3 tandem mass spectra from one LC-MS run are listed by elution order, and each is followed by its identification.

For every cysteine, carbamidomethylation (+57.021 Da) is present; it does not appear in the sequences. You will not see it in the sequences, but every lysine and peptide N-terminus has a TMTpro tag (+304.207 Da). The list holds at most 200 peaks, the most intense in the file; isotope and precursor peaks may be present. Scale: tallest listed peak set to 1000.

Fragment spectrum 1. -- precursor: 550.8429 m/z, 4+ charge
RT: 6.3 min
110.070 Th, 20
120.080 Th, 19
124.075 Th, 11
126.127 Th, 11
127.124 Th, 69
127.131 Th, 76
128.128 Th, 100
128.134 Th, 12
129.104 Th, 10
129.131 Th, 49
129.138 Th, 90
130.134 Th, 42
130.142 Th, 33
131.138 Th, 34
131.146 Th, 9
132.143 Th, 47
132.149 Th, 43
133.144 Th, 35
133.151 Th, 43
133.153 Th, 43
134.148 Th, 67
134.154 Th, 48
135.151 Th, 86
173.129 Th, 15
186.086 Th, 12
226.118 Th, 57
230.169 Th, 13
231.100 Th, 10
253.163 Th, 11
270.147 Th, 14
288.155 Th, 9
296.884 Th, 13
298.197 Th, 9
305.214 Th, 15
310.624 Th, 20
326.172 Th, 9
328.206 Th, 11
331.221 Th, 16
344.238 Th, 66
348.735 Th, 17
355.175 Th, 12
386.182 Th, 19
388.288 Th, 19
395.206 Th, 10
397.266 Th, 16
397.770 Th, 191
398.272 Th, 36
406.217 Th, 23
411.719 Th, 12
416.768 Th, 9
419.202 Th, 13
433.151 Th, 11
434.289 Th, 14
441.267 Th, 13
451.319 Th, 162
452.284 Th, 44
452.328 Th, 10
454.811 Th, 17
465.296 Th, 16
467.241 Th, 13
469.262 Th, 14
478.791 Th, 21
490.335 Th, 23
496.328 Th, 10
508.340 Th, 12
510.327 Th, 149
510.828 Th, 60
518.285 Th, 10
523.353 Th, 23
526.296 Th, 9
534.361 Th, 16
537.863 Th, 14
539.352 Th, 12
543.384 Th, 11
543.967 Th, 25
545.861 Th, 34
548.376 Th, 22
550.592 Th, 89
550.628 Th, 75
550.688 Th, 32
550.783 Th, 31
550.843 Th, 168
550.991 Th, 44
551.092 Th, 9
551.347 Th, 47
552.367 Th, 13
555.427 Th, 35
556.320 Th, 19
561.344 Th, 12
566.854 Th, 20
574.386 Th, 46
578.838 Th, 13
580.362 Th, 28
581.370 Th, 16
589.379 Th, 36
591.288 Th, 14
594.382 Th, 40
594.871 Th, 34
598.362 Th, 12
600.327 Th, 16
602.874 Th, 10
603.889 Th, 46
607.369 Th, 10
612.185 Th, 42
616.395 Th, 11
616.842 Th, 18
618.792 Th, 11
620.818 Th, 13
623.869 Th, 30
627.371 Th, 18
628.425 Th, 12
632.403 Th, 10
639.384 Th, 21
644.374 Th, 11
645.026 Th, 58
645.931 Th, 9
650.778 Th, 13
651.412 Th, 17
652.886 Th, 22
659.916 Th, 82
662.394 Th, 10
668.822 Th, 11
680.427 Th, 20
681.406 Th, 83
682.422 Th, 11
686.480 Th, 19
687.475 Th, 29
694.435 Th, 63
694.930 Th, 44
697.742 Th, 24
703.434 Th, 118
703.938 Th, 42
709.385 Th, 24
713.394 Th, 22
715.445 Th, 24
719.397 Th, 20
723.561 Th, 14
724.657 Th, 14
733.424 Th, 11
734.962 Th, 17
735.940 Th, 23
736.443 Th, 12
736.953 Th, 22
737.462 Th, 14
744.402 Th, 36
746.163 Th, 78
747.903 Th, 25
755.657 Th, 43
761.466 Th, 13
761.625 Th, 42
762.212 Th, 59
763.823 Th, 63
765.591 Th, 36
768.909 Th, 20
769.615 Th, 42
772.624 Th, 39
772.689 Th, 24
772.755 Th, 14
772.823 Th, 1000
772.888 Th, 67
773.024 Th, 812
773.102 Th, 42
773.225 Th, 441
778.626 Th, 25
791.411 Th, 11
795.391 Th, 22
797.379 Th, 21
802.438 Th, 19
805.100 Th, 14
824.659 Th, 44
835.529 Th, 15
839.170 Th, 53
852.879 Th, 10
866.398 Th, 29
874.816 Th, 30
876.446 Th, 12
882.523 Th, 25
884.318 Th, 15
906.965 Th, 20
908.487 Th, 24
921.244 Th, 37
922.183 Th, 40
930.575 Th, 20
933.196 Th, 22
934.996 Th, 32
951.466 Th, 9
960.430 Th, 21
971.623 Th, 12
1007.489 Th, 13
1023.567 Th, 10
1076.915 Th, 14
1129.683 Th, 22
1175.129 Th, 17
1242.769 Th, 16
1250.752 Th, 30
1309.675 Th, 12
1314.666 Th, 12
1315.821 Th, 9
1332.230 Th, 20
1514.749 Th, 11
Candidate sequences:
- GKPQVSISITEK as its M+1 isotope (very high, 99%)
Species: Homo sapiens
Order not fixed by the main ion series: G1-K2, P3-Q4, V5-I7
Peak identities: 451.32 -> y1, 580.36 -> y2, 681.41 -> y3, 441.27 -> y5++, 397.77 -> b2++, 510.33 -> b4++, 659.92 -> b7++, 703.43 -> b8++, 434.29 -> y1-NH3, 651.41 -> b7-NH3++, 694.44 -> b8-H2O++, 550.59 -> prec++++, 305.21 -> whole tag, 126.13 -> reporter, 127.12 -> reporter, 127.13 -> reporter, 128.13 -> reporter, 128.13 -> reporter, 129.13 -> reporter, 129.14 -> reporter, 130.13 -> reporter, 130.14 -> reporter, 131.14 -> reporter, 131.15 -> reporter, 132.14 -> reporter, 132.15 -> reporter, 133.14 -> reporter, 133.15 -> reporter, 133.15 -> reporter, 134.15 -> reporter, 134.15 -> reporter, 135.15 -> reporter, 398.27 -> b2++ 13C, 510.83 -> b4++ 13C, 581.37 -> y2 13C, 694.93 -> b8-H2O++ 13C, 703.94 -> b8++ 13C

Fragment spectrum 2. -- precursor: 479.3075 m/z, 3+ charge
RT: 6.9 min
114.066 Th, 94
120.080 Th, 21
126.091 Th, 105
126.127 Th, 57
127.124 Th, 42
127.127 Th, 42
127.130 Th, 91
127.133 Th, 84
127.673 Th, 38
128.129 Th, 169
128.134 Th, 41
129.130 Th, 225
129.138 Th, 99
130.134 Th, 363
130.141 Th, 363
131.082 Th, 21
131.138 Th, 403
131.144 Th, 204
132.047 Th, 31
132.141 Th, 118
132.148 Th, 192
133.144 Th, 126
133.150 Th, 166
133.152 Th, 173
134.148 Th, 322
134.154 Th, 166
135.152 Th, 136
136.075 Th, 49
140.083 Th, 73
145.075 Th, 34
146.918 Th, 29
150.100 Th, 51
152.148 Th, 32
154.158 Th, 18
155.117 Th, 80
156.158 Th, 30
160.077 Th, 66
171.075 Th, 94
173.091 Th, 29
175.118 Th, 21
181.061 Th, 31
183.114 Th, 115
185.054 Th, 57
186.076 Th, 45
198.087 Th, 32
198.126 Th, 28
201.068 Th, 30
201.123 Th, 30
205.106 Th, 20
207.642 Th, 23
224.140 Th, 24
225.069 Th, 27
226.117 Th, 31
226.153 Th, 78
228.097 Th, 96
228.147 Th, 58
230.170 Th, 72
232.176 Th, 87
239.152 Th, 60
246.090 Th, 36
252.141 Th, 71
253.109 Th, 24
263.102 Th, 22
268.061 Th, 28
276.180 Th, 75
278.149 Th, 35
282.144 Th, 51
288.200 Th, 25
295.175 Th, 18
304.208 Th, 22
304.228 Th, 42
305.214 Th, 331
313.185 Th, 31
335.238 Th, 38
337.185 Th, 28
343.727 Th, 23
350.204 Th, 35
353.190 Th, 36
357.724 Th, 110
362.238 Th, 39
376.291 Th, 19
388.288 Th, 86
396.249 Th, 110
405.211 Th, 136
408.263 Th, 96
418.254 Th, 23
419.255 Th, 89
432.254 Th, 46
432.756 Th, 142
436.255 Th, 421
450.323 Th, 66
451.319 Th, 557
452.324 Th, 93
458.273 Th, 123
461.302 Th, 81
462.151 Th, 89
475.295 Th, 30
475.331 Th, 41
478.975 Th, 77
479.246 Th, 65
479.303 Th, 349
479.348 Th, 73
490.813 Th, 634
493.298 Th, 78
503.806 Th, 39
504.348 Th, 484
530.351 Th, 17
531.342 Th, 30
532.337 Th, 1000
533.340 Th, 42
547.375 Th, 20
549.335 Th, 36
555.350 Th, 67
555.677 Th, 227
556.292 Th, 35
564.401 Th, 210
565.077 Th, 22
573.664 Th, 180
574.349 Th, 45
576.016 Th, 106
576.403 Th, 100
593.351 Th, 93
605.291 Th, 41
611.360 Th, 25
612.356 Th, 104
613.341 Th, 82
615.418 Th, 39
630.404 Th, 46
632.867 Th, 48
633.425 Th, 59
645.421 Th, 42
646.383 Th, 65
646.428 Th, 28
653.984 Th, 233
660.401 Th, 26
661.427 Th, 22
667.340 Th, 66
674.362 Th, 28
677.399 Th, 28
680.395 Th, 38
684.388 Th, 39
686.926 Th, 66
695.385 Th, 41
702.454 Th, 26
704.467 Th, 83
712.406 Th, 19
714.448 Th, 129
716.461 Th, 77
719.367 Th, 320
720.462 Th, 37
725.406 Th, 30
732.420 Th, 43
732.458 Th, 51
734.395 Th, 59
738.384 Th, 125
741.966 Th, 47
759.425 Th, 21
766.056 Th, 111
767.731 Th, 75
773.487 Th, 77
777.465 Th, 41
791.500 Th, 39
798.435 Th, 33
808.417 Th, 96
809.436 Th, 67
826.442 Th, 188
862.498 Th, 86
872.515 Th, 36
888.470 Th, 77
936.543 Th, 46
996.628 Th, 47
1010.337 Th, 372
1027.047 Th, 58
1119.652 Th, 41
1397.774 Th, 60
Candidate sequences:
- GGLISAS(-h2o)IK (high, 90%)
Error: -3.4 ppm
Species: Homo sapiens
Order not fixed by the main ion series: none
Peak identities: 451.32 -> y1, 564.40 -> y2, 633.43 -> y3, 704.47 -> y4, 791.50 -> y5, 396.25 -> y5++, 362.24 -> b1, 419.26 -> b2, 532.34 -> b3, 645.42 -> b4, 732.46 -> b5, 872.52 -> b7, 547.38 -> y2-NH3, 615.42 -> y3-H2O, 343.73 -> y4-H2O++, 773.49 -> y5-H2O, 714.45 -> b5-H2O, 504.35 -> a3, 228.10 -> internal SAS(-h2o), 305.21 -> whole tag, 126.13 -> reporter, 127.12 -> reporter, 127.13 -> reporter, 127.13 -> reporter, 127.13 -> reporter, 128.13 -> reporter, 128.13 -> reporter, 129.13 -> reporter, 129.14 -> reporter, 130.13 -> reporter, 130.14 -> reporter, 131.14 -> reporter, 131.14 -> reporter, 132.14 -> reporter, 132.15 -> reporter, 133.14 -> reporter, 133.15 -> reporter, 133.15 -> reporter, 134.15 -> reporter, 134.15 -> reporter, 135.15 -> reporter, 452.32 -> y1 13C, 533.34 -> b3 13C, 646.43 -> b4 13C

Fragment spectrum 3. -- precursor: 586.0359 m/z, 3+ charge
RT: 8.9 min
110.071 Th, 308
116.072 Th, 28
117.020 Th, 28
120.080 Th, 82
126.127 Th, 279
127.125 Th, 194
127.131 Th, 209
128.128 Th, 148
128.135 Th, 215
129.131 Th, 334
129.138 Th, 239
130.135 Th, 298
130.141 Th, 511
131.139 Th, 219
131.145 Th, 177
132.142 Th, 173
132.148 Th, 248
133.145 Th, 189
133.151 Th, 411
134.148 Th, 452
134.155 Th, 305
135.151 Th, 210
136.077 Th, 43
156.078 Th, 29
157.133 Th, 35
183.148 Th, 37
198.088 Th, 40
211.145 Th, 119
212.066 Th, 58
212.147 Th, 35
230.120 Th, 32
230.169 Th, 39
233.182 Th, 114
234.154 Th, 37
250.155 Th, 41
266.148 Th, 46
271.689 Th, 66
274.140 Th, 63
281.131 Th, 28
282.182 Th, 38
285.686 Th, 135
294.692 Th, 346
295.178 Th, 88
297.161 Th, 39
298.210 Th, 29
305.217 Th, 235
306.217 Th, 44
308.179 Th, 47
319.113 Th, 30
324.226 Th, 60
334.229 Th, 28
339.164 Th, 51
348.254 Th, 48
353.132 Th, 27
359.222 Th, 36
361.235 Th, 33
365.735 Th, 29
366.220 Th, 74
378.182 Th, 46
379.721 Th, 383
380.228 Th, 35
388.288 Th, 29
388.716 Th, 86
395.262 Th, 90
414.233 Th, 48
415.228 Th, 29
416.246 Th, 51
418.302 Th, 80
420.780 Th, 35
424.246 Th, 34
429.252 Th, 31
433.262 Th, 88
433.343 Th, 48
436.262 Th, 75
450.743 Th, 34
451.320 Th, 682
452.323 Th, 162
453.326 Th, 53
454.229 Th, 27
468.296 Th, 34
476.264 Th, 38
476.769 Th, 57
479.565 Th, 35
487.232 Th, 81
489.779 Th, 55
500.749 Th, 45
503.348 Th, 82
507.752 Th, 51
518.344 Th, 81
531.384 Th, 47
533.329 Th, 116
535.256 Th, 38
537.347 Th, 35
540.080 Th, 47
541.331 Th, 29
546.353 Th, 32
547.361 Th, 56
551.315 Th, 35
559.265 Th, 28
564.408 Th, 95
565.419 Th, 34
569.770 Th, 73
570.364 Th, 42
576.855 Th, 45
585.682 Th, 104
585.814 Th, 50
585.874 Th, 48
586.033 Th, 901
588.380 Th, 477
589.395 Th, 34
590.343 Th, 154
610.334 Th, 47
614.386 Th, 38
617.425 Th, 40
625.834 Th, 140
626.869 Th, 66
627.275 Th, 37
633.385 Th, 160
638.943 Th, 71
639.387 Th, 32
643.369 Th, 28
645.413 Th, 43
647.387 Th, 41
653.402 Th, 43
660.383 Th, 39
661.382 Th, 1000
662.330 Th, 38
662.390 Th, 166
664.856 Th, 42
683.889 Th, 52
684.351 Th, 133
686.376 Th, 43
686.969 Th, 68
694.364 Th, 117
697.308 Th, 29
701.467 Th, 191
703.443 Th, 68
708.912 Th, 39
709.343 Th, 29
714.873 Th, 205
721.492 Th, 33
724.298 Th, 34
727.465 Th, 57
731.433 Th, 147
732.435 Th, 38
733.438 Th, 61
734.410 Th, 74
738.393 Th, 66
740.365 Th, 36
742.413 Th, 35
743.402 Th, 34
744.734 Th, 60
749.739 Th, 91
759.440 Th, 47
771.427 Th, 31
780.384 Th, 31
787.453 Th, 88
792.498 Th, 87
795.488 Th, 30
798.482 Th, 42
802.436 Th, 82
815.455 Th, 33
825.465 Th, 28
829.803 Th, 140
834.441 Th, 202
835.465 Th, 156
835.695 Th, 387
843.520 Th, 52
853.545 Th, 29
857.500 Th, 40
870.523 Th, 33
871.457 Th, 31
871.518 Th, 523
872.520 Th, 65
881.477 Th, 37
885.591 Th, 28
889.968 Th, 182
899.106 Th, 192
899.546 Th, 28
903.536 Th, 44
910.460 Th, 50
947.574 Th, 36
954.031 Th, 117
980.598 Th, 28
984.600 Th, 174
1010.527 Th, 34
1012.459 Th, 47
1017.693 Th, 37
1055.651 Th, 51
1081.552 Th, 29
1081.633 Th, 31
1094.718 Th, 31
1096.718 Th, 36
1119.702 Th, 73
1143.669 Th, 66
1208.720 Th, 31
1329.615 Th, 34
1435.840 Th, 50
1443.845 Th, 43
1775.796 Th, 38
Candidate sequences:
- LDGAPLIAIHK (very high, 99%)
Error: -2.6 ppm
Species: Homo sapiens
Peptide ends: one end was not made by the enzyme
Order not fixed by the main ion series: P5-L6
Peak identities: 451.32 -> y1, 588.38 -> y2, 294.69 -> y2++, 701.47 -> y3, 885.59 -> y5, 418.30 -> b1, 533.33 -> b2, 590.34 -> b3, 661.38 -> b4, 871.52 -> b6, 984.60 -> b7, 1055.65 -> b8, 653.40 -> b10++, 643.37 -> b4-H2O, 282.18 -> internal APL, 298.21 -> internal LIA, 324.23 -> internal PLI, 645.41 -> internal PLIAIH, 110.07 -> imm. H, 305.22 -> whole tag, 126.13 -> reporter, 127.13 -> reporter, 127.13 -> reporter, 128.13 -> reporter, 128.14 -> reporter, 129.13 -> reporter, 129.14 -> reporter, 130.14 -> reporter, 130.14 -> reporter, 131.14 -> reporter, 131.15 -> reporter, 132.14 -> reporter, 132.15 -> reporter, 133.15 -> reporter, 133.15 -> reporter, 134.15 -> reporter, 134.16 -> reporter, 135.15 -> reporter, 306.22 -> whole tag 13C, 452.32 -> y1 13C, 453.33 -> y1 13C2, 662.39 -> b4 13C, 872.52 -> b6 13C

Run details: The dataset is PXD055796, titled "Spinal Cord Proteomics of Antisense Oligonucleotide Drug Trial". Material from Homo sapiens was analysed. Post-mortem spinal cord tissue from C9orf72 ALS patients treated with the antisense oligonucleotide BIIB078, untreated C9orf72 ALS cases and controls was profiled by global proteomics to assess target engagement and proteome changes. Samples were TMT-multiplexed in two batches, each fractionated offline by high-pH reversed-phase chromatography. Enzyme used for proteolysis: trypsin. MS2 spectra: HCD, acquired on Orbitrap Astral.